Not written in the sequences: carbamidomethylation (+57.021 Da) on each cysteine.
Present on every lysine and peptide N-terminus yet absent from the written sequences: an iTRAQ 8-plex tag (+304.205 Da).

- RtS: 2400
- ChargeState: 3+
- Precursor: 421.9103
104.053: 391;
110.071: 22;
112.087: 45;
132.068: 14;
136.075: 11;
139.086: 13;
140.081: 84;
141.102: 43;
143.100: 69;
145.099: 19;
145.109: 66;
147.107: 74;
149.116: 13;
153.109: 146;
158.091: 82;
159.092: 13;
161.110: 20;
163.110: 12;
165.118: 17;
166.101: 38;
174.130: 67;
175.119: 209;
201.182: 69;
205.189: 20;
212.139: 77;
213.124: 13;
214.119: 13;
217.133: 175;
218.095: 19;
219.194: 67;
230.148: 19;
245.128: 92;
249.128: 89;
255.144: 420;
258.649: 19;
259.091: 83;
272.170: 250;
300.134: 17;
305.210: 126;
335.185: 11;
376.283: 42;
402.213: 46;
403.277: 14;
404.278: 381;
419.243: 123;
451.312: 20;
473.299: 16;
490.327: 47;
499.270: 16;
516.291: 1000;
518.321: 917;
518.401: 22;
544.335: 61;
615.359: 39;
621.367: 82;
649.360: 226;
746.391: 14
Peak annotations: y1 +R 175.119, y2 +P 272.170, y3 +F 419.243, y4 +P 516.291, y4^2+ 258.649, y5 +V 615.359, y6 +M 746.391, b1 +V 404.278, b2 +N 518.321, b3 +M 649.360, y1-17 158.091, y2-17 255.144, y3-17 402.213, y4-17 499.270, a1 376.283, a2 490.327, a3 621.367, int PF-28 217.133, int PF 245.128, M immonium 104.053, R-17 immonium 112.087, intact tag 305.210
Leading candidate: VNMVPFPR - confident
Mods: only the fixed ones; Formula: C51[13C]7H94N15[15N]O13S; Mass error: -1.7 ppm; Share of listed intensity explained: 78%; Bonds covered: 7 of 7; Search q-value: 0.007; Neutral mass: 1262.709 Da

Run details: Proteolysis was carried out with trypsin. Instrument used: Q Exactive.